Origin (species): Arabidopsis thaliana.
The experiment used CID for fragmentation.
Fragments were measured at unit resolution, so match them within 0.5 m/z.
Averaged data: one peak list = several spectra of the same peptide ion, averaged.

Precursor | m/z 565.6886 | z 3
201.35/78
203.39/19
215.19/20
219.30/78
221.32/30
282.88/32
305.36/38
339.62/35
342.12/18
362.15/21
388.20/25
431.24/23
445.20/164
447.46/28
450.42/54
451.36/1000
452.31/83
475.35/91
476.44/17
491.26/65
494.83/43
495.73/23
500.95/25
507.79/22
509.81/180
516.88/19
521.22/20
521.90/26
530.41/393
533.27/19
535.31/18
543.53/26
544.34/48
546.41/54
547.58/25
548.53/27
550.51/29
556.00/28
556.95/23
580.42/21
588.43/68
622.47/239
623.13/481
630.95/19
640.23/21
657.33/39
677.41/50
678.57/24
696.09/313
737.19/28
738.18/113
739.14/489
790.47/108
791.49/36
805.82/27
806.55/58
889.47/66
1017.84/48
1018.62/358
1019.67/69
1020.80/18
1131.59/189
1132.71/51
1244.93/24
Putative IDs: {"(itraq8)-GILSDVELLK(itraq8)": 0.99}
Calculated mass: 1694.0439 Da; From protein: Magnesium-chelatase subunit ChlH, chloroplastic (CHLH, Q9FNB0); Residues: 866-875; Taxon: Arabidopsis thaliana; Order taken from the database: S4-D5
Peaks accounted for:
* 282.88 = y2²⁺
* 362.15 = b1
* 445.20 = b6²⁺
* 451.36 = y1
* 452.31 = y1 M+1
* 475.35 = b2
* 476.44 = b2 M+1
* 500.95 = b7-H2O²⁺
* 509.81 = b7²⁺
* 546.41 = y2-H2O
* 547.58 = y2-H2O M+1
* 588.43 = b3
* 623.13 = b9²⁺
* 677.41 = y3
* 678.57 = y3 M+1
* 790.47 = b5
* 791.49 = b5 M+1
* 806.55 = y4
* 889.47 = b6
* 1018.62 = b7
* 1019.67 = b7 M+1
* 1131.59 = b8
* 1132.71 = b8 M+1